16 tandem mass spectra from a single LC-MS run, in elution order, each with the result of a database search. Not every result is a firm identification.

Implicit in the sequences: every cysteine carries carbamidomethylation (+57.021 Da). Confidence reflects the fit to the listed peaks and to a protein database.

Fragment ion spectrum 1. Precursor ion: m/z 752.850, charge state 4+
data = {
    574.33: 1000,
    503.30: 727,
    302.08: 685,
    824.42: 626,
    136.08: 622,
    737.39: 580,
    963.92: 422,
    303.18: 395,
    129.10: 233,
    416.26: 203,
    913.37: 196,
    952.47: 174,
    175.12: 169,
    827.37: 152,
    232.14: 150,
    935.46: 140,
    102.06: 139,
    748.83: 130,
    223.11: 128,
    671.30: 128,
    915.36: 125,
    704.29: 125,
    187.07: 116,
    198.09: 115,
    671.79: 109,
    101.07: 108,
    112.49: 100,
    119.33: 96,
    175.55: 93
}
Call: TALSTHREEPEDEASSGEQQSYASLAGR with an M+2 precursor
Confidence: fairly high, 90%
Mods: none
Peaks accounted for:
- y1 +R, 175.12
- y2 +G, 232.14
- y3 +A, 303.18
- y4 +L, 416.26
- y5 +S, 503.30
- y6 +A, 574.33
- y7 +Y, 737.39
- y8 +S, 824.42
- b15(2+), 827.37
- b18(2+) +SGE, 963.92
- y9-17, 935.46
- int(GE), 187.07
- Imm-Q, 101.07
- Imm-E, 102.06
- Imm-Y, 136.08

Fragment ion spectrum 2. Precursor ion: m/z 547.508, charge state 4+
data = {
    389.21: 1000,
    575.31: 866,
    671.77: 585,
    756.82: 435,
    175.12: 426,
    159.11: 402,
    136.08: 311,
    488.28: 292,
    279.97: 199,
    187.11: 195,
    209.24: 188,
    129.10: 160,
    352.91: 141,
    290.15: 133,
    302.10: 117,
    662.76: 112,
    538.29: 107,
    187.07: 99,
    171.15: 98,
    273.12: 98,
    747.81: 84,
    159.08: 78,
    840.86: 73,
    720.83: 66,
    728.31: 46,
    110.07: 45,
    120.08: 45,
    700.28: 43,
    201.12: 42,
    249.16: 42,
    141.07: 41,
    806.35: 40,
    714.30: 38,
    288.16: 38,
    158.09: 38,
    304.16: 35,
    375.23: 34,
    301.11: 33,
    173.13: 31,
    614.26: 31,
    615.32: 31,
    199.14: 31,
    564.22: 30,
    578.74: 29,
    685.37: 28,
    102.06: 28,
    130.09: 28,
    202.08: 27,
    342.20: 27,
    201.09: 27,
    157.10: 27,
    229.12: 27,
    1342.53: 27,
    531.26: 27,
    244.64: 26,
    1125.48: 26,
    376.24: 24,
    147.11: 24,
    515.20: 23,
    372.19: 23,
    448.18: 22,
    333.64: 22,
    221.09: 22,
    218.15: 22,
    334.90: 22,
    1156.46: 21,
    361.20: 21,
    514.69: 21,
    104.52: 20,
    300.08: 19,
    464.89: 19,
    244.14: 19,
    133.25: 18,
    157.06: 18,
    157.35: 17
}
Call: GENSYSHHLDSDIGVSVVDR with an M+1 precursor
Confidence: high, 99%
Mods: none
Peaks accounted for:
- y1 +R, 175.12
- y2 +D, 290.15
- y3 +V, 389.21
- y4 +V, 488.28
- y4(2+), 244.64
- y5 +S, 575.31
- y5(2+), 288.16
- b2 +GE, 187.07
- b3 +N, 301.11
- b11(2+), 614.26
- b12 +D, 1342.53
- b12(2+), 671.77
- b12(3+), 448.18
- b13(2+) +I, 728.31
- b14(2+) +G, 756.82
- b15(2+) +V, 806.35
- y1-17, 158.09
- y3-17, 372.19
- b12-18(2+), 662.76
- b14-18(2+), 747.81
- b16-18(2+), 840.86
- a2, 159.08
- a3, 273.12
- int(GV-28), 129.10
- int(GV), 157.10
- int(VS-28), 159.11
- int(VV-28), 171.15
- int(VS), 187.11
- int(VV), 199.14
- int(LD-28), 201.12
- int(NS), 202.08
- int(LD), 229.12
- Imm-E, 102.06
- Imm-H, 110.07
- Imm-Y, 136.08

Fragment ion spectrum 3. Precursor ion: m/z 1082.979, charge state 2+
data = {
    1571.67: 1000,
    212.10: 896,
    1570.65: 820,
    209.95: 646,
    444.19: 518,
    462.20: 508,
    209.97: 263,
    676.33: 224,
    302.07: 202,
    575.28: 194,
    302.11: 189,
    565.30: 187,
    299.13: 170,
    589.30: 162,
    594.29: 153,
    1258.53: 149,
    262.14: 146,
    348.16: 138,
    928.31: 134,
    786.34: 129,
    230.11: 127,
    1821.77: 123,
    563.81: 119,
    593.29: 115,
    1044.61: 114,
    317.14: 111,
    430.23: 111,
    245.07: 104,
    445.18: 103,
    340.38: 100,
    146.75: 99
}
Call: GTAISYPTDSSEYDSPMVDK with an M+2 precursor
Confidence: fairly high, 90%
Mods: none
Peaks accounted for:
- y2 +DK, 262.14
- y5 +PMV, 589.30
- y6 +S, 676.33
- y14, 1570.65
- b3 +GTA, 230.11
- b5 +IS, 430.23
- b6 +Y, 593.29
- b3-18, 212.10
- b6-18, 575.28
- a6, 565.30
- b6+i, 594.29

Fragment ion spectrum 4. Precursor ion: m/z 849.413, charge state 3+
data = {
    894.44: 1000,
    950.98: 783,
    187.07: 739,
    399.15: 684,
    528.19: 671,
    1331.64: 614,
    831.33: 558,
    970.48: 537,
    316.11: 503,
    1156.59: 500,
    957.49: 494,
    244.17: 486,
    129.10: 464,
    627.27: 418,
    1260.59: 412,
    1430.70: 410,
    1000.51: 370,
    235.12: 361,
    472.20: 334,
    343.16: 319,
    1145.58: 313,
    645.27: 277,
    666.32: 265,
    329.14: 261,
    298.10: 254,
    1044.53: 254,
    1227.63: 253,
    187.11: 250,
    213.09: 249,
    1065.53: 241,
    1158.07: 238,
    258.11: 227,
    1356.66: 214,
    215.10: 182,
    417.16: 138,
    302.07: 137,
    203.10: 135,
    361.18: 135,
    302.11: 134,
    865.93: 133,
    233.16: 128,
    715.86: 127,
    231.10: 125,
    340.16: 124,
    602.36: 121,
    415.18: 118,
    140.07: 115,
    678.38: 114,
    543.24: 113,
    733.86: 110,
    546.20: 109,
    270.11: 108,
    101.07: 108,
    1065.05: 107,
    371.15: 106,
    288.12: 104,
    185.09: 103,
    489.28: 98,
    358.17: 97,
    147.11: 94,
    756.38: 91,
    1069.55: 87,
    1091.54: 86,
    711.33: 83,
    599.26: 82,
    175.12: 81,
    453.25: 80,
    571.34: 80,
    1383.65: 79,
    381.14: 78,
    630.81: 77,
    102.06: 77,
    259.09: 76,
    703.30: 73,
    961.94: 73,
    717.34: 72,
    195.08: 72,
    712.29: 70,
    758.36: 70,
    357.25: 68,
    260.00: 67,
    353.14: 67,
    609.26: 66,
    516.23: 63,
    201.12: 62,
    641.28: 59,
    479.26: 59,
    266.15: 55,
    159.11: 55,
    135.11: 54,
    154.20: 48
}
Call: ETGEEVLGNSVVADTSPEELKGER with an M+1 precursor
Confidence: high, 99%
Mods: none; Taxon: Arabidopsis thaliana
Peaks accounted for:
- y1 +R, 175.12
- y3 +GE, 361.18
- y4 +K, 489.28
- y5 +L, 602.36
- y8 +PEE, 957.49
- y8(2+), 479.26
- y9 +S, 1044.53
- y10 +T, 1145.58
- y11 +D, 1260.59
- y11(2+), 630.81
- y12 +A, 1331.64
- y12(2+), 666.32
- y13 +V, 1430.70
- y13(2+), 715.86
- y16(2+) +NSV, 865.93
- y17(2+) +G, 894.44
- y18(2+) +L, 950.98
- y19(2+) +V, 1000.51
- y22(2+) +GEE, 1158.07
- b2 +ET, 231.10
- b3 +G, 288.12
- b4 +E, 417.16
- b5 +E, 546.20
- b6 +V, 645.27
- b7 +L, 758.36
- y14-18(2+), 756.38
- b2-18, 213.09
- b3-18, 270.11
- b4-18, 399.15
- b5-18, 528.19
- b6-18, 627.27
- a1, 102.06
- a2, 203.10
- int(SV-28), 159.11
- int(SP), 185.09
- int(GE), 187.07
- int(SV), 187.11
- int(EE), 259.09
- int(GEE-18), 298.10
- int(GEE), 316.11
- int(GEEV), 415.18

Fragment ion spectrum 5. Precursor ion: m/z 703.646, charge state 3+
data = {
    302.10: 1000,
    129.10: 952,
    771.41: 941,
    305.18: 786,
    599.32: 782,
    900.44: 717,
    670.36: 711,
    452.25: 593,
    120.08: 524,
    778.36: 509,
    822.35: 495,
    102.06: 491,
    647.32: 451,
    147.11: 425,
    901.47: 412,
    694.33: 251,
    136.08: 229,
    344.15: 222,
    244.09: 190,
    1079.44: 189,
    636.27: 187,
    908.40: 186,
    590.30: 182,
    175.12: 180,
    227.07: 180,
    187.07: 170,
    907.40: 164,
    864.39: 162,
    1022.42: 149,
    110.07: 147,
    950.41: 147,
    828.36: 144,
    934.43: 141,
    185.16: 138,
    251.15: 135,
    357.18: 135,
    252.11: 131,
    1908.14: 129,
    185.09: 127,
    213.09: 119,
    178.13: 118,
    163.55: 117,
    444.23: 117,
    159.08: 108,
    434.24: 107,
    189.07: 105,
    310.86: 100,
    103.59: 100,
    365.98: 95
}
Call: KAFNEGMEDGEETAFFGTK with an M+1 precursor
Confidence: high, 99%
Mods: none
Peaks accounted for:
- y1 +K, 147.11
- y3 +GT, 305.18
- y4 +F, 452.25
- y5 +F, 599.32
- y6 +A, 670.36
- y7 +T, 771.41
- y8 +E, 900.44
- b5, 590.30
- b6 +G, 647.32
- b7 +M, 778.36
- b8 +E, 907.40
- b9 +D, 1022.42
- b10 +G, 1079.44
- y1-18, 129.10
- y4-18, 434.24
- b4-17, 444.23
- int(GT), 159.08
- int(EG), 187.07
- int(GM), 189.07
- int(NE), 244.09
- int(EDG), 302.10
- Imm-E, 102.06
- Imm-F, 120.08
- b8+i, 908.40

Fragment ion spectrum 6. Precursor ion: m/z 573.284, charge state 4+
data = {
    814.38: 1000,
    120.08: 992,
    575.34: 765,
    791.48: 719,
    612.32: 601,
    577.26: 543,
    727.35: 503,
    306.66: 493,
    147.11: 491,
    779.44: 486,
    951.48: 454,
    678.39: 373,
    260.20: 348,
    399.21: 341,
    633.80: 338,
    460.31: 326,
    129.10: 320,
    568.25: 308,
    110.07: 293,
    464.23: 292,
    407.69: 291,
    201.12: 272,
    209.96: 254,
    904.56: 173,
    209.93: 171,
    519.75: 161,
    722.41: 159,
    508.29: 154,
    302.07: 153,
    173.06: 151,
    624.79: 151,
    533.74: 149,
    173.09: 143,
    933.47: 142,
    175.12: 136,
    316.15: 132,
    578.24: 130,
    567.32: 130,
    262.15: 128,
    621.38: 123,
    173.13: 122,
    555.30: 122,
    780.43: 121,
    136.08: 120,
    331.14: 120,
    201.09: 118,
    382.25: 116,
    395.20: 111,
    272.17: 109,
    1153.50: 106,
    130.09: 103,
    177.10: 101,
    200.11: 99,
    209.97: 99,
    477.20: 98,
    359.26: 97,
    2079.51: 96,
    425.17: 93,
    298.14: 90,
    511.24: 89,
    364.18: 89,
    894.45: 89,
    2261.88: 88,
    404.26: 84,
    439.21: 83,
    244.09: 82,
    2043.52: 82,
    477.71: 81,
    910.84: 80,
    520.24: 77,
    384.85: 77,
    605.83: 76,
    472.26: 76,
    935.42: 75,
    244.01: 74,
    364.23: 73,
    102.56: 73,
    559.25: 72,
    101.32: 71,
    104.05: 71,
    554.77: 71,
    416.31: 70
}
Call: AEKDHEENLSLAGDGFDTVIK with an M+2 precursor
Confidence: high, 99%
Mods: none
Peaks accounted for:
- y1 +K, 147.11
- y2 +I, 260.20
- y3 +V, 359.26
- y4 +T, 460.31
- y5 +D, 575.34
- y6 +F, 722.41
- y7 +G, 779.44
- y8 +D, 894.45
- y9 +G, 951.48
- b2 +AE, 201.09
- b8(2+), 477.20
- b9(2+) +L, 533.74
- b10 +S, 1153.50
- b10(2+), 577.26
- b11(2+) +L, 633.80
- y1-18, 129.10
- y1-17, 130.09
- y8-17(2+), 439.21
- y9-18, 933.47
- b10-18(2+), 568.25
- b11-18(2+), 624.79
- a2, 173.09
- int(AGD), 244.09
- int(DTV-18), 298.14
- int(DTV), 316.15
- Imm-H, 110.07
- Imm-F, 120.08

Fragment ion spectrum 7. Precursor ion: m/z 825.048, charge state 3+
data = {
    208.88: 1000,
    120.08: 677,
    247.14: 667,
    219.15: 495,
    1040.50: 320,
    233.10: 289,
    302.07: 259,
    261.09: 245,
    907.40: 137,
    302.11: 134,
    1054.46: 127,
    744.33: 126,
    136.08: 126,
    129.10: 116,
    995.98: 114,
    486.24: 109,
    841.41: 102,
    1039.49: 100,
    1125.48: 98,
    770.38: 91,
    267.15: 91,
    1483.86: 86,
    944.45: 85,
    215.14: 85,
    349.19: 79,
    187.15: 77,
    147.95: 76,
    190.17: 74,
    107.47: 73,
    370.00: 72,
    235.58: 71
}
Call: EMLTQLDKETASAFYEEHSSR with an M+1 precursor
Confidence: fairly high, 85%
Mods: none
Peaks accounted for:
- y3 +SSR, 349.19
- y4 +H, 486.24
- y6 +EE, 744.33
- y7 +Y, 907.40
- y8 +F, 1054.46
- b2 +EM, 261.09
- a2, 233.10
- Imm-F, 120.08
- Imm-Y, 136.08

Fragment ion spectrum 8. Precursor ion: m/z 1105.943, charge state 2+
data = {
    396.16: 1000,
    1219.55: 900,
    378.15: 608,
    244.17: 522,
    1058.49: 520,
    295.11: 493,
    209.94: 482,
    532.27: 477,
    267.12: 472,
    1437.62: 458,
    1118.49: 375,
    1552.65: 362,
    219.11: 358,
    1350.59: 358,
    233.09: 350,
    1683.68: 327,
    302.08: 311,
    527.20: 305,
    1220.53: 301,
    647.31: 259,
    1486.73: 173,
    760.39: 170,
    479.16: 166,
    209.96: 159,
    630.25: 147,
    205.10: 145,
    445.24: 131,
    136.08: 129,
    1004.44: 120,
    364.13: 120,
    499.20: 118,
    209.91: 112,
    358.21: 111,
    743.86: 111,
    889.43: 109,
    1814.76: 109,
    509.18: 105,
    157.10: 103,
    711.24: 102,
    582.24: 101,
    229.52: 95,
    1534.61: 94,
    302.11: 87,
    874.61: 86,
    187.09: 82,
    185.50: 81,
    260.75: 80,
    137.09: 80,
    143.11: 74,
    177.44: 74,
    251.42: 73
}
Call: YMTMMDSMTNDELDSSNPK with an M+1 precursor
Confidence: high, 99%
Mods: none
Peaks accounted for:
- y2 +PK, 244.17
- y3 +N, 358.21
- y4 +S, 445.24
- y5 +S, 532.27
- y6 +D, 647.31
- y7 +L, 760.39
- y8 +E, 889.43
- y9 +D, 1004.44
- y10 +N, 1118.49
- y11 +T, 1219.55
- y12 +M, 1350.59
- y13 +S, 1437.62
- y14 +D, 1552.65
- y15 +M, 1683.68
- b2 +YM, 295.11
- b3 +T, 396.16
- b4 +M, 527.20
- y14-18, 1534.61
- b3-18, 378.15
- b4-18, 509.18
- a2, 267.12
- a4, 499.20
- int(MT-28), 205.10
- int(MT), 233.09
- int(MTM), 364.13
- int(TMMD), 479.16
- Imm-Y, 136.08

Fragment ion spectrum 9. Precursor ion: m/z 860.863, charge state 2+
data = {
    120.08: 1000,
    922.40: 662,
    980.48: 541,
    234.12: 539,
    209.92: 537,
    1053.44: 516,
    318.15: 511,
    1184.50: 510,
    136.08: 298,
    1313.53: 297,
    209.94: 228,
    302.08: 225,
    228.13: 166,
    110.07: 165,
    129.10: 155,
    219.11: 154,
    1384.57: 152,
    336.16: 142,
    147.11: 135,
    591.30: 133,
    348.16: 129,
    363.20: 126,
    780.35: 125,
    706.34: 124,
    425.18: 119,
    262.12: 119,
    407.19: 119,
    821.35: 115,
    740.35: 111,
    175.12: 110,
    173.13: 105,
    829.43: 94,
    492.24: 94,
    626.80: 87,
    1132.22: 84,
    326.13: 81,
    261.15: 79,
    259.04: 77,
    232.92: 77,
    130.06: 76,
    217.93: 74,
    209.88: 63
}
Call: TSFAEMMTDDVETSR with an M+1 precursor
Confidence: high, 99%
Mods: none
Peaks accounted for:
- y1 +R, 175.12
- y3 +TS, 363.20
- y4 +E, 492.24
- y5 +V, 591.30
- y6 +D, 706.34
- y7 +D, 821.35
- y8 +T, 922.40
- y9 +M, 1053.44
- y10 +M, 1184.50
- y11 +E, 1313.53
- y12 +A, 1384.57
- b3 +TSF, 336.16
- b4 +A, 407.19
- b3-18, 318.15
- int(FA), 219.11
- int(FAE), 348.16
- Imm-F, 120.08

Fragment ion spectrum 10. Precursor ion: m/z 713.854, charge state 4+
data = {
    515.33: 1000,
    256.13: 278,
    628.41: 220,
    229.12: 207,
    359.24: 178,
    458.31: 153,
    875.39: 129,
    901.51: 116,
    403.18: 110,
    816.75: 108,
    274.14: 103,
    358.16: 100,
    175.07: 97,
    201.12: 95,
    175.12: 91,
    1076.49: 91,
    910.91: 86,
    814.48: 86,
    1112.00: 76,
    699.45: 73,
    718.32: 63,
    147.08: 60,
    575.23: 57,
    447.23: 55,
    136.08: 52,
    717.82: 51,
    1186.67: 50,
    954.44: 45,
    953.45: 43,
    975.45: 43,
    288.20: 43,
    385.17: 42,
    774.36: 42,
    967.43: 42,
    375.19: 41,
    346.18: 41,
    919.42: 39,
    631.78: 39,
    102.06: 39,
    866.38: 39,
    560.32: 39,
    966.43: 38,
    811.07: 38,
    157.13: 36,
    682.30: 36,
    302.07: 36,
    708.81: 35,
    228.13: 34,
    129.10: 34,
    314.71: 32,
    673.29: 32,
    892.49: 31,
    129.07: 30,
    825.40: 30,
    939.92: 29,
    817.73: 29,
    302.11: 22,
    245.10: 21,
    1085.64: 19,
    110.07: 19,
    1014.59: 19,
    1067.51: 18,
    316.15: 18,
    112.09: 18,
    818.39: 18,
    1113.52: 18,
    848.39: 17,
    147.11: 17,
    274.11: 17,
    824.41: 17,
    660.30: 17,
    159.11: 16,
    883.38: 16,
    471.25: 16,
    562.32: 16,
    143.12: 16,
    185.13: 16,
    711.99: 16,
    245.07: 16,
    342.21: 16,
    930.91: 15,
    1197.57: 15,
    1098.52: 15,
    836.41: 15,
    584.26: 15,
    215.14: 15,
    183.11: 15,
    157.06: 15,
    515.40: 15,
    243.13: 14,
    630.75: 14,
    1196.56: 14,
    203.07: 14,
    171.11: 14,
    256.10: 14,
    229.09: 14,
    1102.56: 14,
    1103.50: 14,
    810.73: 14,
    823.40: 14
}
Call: SSVEPM(ox)GEESDHIHITALSDALGVAIR with an M+2 precursor
Confidence: high, 98%
Mods: oxidation on M6
Peaks accounted for:
- y1 +R, 175.12
- y2 +I, 288.20
- y3 +A, 359.24
- y4 +V, 458.31
- y5 +G, 515.33
- y6 +L, 628.41
- y6(2+), 314.71
- y7 +A, 699.45
- y8 +D, 814.48
- y9 +S, 901.51
- y10 +L, 1014.59
- y11 +A, 1085.64
- y12 +T, 1186.67
- y21(2+), 1102.56
- y23(3+) +PM(ox), 816.75
- b2 +SS, 175.07
- b3 +V, 274.14
- b4 +E, 403.18
- b16(2+), 883.38
- b18(2+) +AL, 975.45
- b20(2+) +SD, 1076.49
- b21(2+) +A, 1112.00
- y3-17, 342.21
- y17-18(2+), 892.49
- b2-18, 157.06
- b3-18, 256.13
- b4-18, 385.17
- b18-18(2+), 966.43
- a2, 147.08
- a4, 375.19
- int(LG-28), 143.12
- int(AL-28), 157.13
- int(LG), 171.11
- int(LS-18), 183.11
- int(AL), 185.13
- int(LS), 201.12
- int(SD), 203.07
- int(IT), 215.14
- int(GVA), 228.13
- int(VE), 229.12
- int(SDA), 274.11
- int(SVE), 316.15
- Imm-E, 102.06
- Imm-H, 110.07
- Imm-R-17, 112.09

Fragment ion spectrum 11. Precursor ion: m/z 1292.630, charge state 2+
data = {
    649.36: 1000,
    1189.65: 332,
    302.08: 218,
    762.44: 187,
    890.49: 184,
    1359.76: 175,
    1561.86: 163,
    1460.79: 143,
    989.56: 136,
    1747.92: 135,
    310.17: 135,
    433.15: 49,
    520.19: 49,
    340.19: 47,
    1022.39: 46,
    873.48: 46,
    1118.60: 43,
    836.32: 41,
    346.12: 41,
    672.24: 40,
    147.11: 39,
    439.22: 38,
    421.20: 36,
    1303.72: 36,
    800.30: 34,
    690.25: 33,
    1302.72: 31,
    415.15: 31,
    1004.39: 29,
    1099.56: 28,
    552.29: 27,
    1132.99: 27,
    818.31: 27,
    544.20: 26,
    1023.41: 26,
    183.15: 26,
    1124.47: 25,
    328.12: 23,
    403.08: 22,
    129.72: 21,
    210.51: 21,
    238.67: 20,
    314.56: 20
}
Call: SSEESSTQWTTGIAEVQLPIEYK with an M+1 precursor
Confidence: high, 99%
Mods: none
Peaks accounted for:
- y1 +K, 147.11
- y2 +Y, 310.17
- y3 +E, 439.22
- y5 +PI, 649.36
- y6 +L, 762.44
- y7 +Q, 890.49
- y8 +V, 989.56
- y9 +E, 1118.60
- y10 +A, 1189.65
- y11 +I, 1302.72
- y12 +G, 1359.76
- y13 +T, 1460.79
- y14 +T, 1561.86
- y15 +W, 1747.92
- b4, 433.15
- b5 +S, 520.19
- b8 +STQ, 836.32
- b9 +W, 1022.39
- y3-18, 421.20
- y7-17, 873.48
- b4-18, 415.15
- b7-18, 690.25
- b8-18, 818.31
- b9-18, 1004.39
- int(PIE), 340.19
- int(SEE), 346.12
- y11+i, 1303.72

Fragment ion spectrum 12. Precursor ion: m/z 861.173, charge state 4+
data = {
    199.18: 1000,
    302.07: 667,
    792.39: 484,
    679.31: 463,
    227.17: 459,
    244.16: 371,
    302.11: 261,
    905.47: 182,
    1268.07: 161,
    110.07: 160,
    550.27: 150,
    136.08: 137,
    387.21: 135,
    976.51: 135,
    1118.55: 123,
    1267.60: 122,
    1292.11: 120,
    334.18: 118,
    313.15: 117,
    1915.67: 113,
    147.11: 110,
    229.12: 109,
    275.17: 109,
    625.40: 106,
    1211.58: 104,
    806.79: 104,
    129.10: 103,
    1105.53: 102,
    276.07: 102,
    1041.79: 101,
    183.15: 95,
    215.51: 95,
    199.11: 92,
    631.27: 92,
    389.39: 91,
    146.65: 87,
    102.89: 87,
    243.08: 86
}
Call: LLCDELLSSSLVHQHLEQCAEAIIEM(ox)QQK with an M+3 precursor
Confidence: low, 60%
Could also be: LLCDELLSSSLVHQHLEQ(deam)CAEAIIEM(ox)QQK with an M+2 precursor [very low, 15%]; LLCDELLSSSLVHQ(deam)HLEQCAEAIIEM(ox)QQK with an M+2 precursor [very low, 15%]
Deamidation and a 13C precursor both add about 1 Da.
Peaks accounted for under the best match:
- y1 +K, 147.11
- y2 +Q, 275.17
- y4 +M(ox)Q, 550.27
- y5 +E, 679.31
- y6 +I, 792.39
- y7 +I, 905.47
- y8 +A, 976.51
- b2 +LL, 227.17
- b3 +C, 387.21
- b5 +DE, 631.27
- b10, 1118.55
- b22(2+), 1267.60
- y1-18, 129.10
- a2, 199.18
- int(CD), 276.07
- Imm-H, 110.07

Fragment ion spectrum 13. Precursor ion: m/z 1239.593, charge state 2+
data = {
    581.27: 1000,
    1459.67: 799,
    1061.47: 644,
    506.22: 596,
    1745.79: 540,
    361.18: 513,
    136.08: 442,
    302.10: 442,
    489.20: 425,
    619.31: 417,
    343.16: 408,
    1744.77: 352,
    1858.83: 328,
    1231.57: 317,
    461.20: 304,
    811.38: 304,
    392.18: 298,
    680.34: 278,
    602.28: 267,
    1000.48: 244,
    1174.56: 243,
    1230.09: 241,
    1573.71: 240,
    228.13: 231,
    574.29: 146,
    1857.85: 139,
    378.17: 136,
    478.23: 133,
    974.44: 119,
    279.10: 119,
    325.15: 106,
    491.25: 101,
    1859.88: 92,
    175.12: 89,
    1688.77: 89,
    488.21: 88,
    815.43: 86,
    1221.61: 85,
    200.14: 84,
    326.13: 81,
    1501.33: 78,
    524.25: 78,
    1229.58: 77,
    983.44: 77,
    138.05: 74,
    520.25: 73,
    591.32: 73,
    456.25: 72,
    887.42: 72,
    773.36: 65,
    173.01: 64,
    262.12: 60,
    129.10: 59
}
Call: QVDYILGNNPMGLSYMVGYGER with an M+2 precursor
Confidence: high, 98%
Mods: none; Taxon: Arabidopsis thaliana
Peaks accounted for:
- y1 +R, 175.12
- y3 +GE, 361.18
- y4 +Y, 524.25
- y5 +G, 581.27
- y6 +V, 680.34
- y7 +M, 811.38
- y8 +Y, 974.44
- y9 +S, 1061.47
- y10 +L, 1174.56
- y11 +G, 1231.57
- y13 +PM, 1459.67
- y14 +N, 1573.71
- y16 +GN, 1744.77
- y17 +L, 1857.85
- b2 +QV, 228.13
- b3 +D, 343.16
- b4 +Y, 506.22
- b5 +I, 619.31
- b3-18, 325.15
- b3-17, 326.13
- b4-18, 488.21
- b4-17, 489.20
- b5-17, 602.28
- b9-17, 1000.48
- a2, 200.14
- a4, 478.23
- precursor-18(2+), 1229.58
- precursor-17(2+), 1230.09
- int(DY), 279.10
- int(VDY), 378.17
- int(DYI), 392.18
- int(VDYI), 491.25
- Imm-Y, 136.08
- y16+i, 1745.79

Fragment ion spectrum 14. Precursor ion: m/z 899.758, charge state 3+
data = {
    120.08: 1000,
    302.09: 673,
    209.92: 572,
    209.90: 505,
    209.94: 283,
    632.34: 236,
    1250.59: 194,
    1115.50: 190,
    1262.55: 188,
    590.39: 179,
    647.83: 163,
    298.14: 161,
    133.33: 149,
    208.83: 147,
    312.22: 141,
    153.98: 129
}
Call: HDMVEDLQFFIAGASGSCVGSAEIR with an M+1 precursor
Confidence: low, 60%
Peaks accounted for:
- y6, 632.34
- y13, 1250.59
- b9, 1115.50
- b10 +F, 1262.55
- Imm-F, 120.08

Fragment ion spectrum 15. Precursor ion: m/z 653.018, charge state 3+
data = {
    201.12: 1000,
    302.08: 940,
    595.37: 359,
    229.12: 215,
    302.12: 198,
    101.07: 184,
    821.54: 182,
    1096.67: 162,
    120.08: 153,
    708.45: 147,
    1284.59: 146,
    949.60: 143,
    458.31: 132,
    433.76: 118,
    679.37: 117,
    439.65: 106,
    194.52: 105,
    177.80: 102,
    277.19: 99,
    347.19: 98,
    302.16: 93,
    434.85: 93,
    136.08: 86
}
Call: DLQELTCFQLLHALVR with an M+1 precursor
Confidence: high, 99%
Mods: only the fixed ones
Peaks accounted for:
- y4, 458.31
- y5 +H, 595.37
- y6 +L, 708.45
- y7 +L, 821.54
- y8 +Q, 949.60
- y9 +F, 1096.67
- y11(2+) +TC, 679.37
- b2 +DL, 229.12
- a2, 201.12
- Imm-Q, 101.07
- Imm-F, 120.08

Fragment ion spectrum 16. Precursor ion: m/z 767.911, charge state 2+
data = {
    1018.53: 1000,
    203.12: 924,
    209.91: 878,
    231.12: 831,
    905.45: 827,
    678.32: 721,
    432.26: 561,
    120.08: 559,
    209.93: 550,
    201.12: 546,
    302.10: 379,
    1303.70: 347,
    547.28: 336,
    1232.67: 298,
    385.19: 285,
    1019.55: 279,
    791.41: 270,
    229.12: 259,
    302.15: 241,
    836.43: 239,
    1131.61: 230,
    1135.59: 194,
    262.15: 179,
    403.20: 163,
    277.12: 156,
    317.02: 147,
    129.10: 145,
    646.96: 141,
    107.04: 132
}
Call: MVATLLNLMDGISR with an M+1 precursor
Confidence: high, 99%
Mods: none
Peaks accounted for:
- y2 +SR, 262.15
- y4 +GI, 432.26
- y5 +D, 547.28
- y6 +M, 678.32
- y7 +L, 791.41
- y8 +N, 905.45
- y9 +L, 1018.53
- y10 +L, 1131.61
- y11 +T, 1232.67
- y12 +A, 1303.70
- b2 +MV, 231.12
- b3 +A, 302.15
- b4 +T, 403.20
- b4-18, 385.19
- a2, 203.12
- int(IS), 201.12

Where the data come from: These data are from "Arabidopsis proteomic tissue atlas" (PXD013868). Species: Arabidopsis thaliana. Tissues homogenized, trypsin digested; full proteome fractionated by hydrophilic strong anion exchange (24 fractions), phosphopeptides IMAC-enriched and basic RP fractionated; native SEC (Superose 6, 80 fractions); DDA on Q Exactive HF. enzyme=trypsin. Mass spectrometer Q Exactive HF, fragmentation HCD.